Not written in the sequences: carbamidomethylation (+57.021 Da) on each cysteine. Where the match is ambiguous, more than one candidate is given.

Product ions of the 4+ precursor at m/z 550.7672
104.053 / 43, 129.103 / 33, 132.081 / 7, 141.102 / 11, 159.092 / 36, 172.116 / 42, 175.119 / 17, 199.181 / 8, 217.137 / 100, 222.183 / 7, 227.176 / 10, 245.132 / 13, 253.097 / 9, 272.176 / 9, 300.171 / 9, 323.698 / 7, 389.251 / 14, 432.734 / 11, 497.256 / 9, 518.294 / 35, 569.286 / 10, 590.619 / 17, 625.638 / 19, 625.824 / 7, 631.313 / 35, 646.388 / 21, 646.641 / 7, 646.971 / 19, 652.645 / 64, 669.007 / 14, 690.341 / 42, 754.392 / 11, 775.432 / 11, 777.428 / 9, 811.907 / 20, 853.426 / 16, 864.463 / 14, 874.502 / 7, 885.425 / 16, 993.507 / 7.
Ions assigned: 217.137 [a2]; 652.645 [y15^3]; 104.053 [immonium M]; 690.341 [y11^2]; 159.092 [immonium W]; 518.294 [y4]; 646.388 [y5]; 811.907 [y13^2]; 175.119 [y1]; 590.619 [y14^3]; 853.426 [y14-CH4SO^2]; 885.425 [y14^2]; 389.251 [y3]; 864.463 [y7]; 245.132 [b2]; 432.734 [y7^2]; 754.392 [y12^2]; 497.256 [y8^2]; 272.176 [internal LW-CO]; 300.171 [internal LW]; 777.428 [y6]; 993.507 [y8]; 625.824 [y10^2]; 323.698 [y5^2]
Proposed peptide: MLWM[Oxidation]DKEKEESMKETLR
Confidence: secure
Modifications: oxidation on M4; Molecular formula: C93H154N24O31S3; Error: +1.0 ppm; Explained intensity: 69%

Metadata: The sample was prepared from Homo sapiens. Experimental condition: material: kidney tissue; method: LC-MS/MS, Q Exactive HF. Proteins were proteolysed with trypsin. Fragmentation: HCD.